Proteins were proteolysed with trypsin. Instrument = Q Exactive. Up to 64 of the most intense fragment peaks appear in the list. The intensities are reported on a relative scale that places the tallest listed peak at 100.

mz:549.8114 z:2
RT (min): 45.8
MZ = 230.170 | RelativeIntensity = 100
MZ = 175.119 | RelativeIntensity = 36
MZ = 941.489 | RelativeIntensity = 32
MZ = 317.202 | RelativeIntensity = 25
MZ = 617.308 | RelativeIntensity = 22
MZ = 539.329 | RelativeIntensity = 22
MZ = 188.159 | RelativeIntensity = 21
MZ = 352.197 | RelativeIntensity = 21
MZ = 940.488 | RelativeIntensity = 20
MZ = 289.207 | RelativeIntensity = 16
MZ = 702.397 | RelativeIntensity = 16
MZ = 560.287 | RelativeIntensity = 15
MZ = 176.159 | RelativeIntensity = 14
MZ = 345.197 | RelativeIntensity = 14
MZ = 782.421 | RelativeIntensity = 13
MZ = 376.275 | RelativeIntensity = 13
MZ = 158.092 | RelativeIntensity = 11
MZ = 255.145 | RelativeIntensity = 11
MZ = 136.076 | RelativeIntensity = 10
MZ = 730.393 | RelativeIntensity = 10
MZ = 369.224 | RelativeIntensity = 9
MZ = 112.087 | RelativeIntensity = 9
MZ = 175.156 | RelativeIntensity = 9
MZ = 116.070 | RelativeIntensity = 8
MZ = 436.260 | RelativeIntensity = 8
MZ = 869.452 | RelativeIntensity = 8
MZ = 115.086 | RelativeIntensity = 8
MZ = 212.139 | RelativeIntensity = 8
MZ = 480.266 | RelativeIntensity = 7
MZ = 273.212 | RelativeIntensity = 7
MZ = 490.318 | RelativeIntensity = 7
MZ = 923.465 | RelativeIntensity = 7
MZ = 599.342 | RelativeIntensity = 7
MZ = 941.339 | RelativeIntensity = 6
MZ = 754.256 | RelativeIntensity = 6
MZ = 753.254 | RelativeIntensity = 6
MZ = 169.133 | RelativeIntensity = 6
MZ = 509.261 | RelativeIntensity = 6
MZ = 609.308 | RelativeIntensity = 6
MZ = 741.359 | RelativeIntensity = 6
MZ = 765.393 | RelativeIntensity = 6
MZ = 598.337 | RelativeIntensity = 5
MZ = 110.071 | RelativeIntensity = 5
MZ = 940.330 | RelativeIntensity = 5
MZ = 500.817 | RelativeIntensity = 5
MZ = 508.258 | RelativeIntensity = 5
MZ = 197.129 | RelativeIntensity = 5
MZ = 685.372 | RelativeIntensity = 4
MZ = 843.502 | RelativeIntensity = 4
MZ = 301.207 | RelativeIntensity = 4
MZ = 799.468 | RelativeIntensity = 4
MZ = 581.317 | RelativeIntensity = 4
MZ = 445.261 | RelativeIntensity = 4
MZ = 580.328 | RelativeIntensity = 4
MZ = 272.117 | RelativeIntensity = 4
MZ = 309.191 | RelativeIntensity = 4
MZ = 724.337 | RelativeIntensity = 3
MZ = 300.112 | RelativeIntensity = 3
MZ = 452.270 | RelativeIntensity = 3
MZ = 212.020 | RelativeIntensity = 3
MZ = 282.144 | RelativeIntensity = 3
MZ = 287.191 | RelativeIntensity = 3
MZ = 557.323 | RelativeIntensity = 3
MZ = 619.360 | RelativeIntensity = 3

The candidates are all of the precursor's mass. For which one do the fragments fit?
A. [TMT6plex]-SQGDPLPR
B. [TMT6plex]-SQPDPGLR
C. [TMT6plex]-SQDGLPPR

The peptide is [TMT6plex]-SQDGLPPR (C).

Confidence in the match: probable
What each peak is: 112.09 (imm(R-NH3)); 158.09 (y1-NH3+); 175.12 (y1+); 230.17 (tag ion); 255.15 (y2-NH3+); 289.21 (a1+); 317.20 (b1+); 352.20 (y3-NH3+); 369.22 (y3+); 445.26 (b2+); 539.33 (y5+); 560.29 (b3+); 617.31 (b4+); 702.40 (a5+); 730.39 (b5+); 765.39 (y7-NH3+); 782.42 (y7+)